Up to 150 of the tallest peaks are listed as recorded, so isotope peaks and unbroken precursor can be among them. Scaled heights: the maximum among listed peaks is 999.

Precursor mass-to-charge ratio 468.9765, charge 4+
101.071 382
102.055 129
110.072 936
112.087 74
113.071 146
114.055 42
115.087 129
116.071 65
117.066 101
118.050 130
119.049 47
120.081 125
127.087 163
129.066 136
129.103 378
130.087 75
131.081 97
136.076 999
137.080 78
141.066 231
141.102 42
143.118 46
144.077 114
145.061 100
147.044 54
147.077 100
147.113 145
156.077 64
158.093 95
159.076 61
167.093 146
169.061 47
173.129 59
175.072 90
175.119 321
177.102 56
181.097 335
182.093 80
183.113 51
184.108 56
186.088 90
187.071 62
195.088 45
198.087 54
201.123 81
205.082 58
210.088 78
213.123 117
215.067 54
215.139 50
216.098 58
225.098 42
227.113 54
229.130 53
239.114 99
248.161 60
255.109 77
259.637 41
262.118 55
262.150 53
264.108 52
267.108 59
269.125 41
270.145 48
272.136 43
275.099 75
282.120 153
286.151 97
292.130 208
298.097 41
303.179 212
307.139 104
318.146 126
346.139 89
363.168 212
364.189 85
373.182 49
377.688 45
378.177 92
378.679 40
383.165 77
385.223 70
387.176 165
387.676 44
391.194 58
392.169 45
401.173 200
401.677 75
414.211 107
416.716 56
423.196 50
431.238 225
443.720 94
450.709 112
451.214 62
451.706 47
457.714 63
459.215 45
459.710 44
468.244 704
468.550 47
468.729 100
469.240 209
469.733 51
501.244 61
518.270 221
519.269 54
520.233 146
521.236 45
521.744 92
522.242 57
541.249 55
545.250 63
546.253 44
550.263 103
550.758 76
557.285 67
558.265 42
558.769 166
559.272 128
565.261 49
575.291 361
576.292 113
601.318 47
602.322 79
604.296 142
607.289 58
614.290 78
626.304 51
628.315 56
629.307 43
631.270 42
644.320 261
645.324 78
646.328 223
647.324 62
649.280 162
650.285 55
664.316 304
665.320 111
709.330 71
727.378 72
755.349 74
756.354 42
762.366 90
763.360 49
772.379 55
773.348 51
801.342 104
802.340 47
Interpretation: GSHTHSGHIQGQAGSQQR
Assignment confidence: 99%
Precursor error: +1.8 ppm
Intensity explained: 32%
Bond coverage: 14 of 17
Precursor neutral mass: 1871.877 Da
Labelled peaks:
imm Q 101.071
imm H 110.072
imm R-NH3 112.087
a2 117.066
b2 145.061
y1-NH3 158.093
y1 175.119
int. AGS-H2O 198.087
int. AGS 216.098
y4++ 259.637
b3-H2O 264.108
b3 282.120
y2-NH3 286.151
y2 303.179
b4 383.165
b8-H2O++ 392.169
b8++ 401.173
b8++ isotope 401.677
y3-NH3 414.211
y3 431.238
b9++ 457.714
y4-NH3 501.244
y4 518.270
y4 isotope 519.269
b5 520.233
b5 isotope 521.236
b10++ 521.744
b10++ isotope 522.242
b11-H2O++ 541.249
b11++ 550.263
y5-H2O 557.285
y5-NH3 558.265
y5 575.291
y5 isotope 576.292
b12++ 614.290
y6-H2O 628.315
y6-NH3 629.307
y6 646.328
a8 773.348
b8 801.342
b8 isotope 802.340

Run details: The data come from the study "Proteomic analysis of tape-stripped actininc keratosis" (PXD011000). The analysed material came from Homo sapiens. Sample conditions: material: skin stratum corneum (tape strip); clinical group: actinic keratosis lesion. The protease here was trypsin. Precursors were fragmented using HCD; instrument: Q Exactive.